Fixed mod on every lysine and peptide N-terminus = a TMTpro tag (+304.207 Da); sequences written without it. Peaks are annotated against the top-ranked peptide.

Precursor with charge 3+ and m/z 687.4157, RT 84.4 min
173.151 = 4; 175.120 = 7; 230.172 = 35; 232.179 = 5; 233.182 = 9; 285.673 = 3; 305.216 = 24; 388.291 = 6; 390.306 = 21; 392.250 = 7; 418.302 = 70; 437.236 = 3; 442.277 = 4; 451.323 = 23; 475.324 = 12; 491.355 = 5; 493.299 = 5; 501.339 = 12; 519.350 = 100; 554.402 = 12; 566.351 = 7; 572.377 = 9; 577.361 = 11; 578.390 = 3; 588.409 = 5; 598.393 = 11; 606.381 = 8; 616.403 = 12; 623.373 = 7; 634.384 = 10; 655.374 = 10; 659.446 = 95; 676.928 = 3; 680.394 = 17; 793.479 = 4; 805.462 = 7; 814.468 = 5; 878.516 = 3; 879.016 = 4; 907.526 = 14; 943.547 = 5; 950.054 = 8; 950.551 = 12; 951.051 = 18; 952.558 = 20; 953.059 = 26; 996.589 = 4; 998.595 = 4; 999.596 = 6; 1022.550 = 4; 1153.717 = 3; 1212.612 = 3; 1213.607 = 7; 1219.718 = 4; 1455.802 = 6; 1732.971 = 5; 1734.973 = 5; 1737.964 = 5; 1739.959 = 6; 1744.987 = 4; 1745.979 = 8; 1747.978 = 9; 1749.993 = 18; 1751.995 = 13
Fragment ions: 305.216 = whole tag, 451.323 = y(1), 680.394 = y(3), 907.526 = y(5), 577.361 = b(5)++, 634.384 = b(6)++, 606.381 = b(3), 566.351 = y(2), 805.462 = b(9)++, 392.250 = b(1), 493.299 = b(2), 793.479 = y(4), 1022.550 = y(6), 1153.717 = b(5), 578.390 = a(3)
Proposed sequence: STIKDNINDK
Est. probability: 99%
Could also be: nothing close
Bond coverage: 9 of 9 | Measured neutral mass: 2059.225 Da | Order taken from the database: none

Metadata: Sample origin: Mus musculus. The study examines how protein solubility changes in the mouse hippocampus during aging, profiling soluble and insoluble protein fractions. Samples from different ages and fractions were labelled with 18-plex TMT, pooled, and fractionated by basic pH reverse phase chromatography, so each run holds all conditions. Protease used: trypsin. Mass spectrometer Orbitrap Exploris 480, fragmentation HCD.